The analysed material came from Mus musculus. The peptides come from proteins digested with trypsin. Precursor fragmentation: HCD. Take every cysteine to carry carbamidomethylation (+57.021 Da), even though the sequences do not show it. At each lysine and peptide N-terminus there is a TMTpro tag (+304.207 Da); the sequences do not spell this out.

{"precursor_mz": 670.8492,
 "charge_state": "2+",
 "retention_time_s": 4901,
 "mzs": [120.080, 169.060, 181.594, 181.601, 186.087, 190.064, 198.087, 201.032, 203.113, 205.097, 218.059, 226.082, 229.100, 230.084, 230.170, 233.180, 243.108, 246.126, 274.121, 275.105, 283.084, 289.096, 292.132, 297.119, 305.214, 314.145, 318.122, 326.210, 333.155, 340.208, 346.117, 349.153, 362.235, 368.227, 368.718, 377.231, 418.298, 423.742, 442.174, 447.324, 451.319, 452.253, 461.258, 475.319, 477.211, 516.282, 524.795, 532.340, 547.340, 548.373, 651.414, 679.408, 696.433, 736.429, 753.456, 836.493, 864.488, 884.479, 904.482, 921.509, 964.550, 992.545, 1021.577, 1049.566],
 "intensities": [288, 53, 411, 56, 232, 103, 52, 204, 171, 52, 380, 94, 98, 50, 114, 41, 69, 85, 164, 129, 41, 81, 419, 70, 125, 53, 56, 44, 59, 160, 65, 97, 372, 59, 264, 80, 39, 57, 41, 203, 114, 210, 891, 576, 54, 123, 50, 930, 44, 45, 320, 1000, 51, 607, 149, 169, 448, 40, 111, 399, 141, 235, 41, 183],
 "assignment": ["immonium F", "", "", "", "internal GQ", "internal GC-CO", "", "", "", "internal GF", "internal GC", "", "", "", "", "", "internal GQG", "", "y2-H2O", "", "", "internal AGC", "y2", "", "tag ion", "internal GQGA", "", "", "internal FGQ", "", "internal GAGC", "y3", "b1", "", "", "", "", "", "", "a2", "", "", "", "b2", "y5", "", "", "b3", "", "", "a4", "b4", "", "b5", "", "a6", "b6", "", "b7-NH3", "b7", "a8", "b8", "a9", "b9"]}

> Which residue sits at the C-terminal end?
Leucine or isoleucine (L/I).

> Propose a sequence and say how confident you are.
GIGFGQGAGCL
Confidence in the match: 99%

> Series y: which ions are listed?
y2, y3 and y5.

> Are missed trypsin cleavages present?
Count: 0.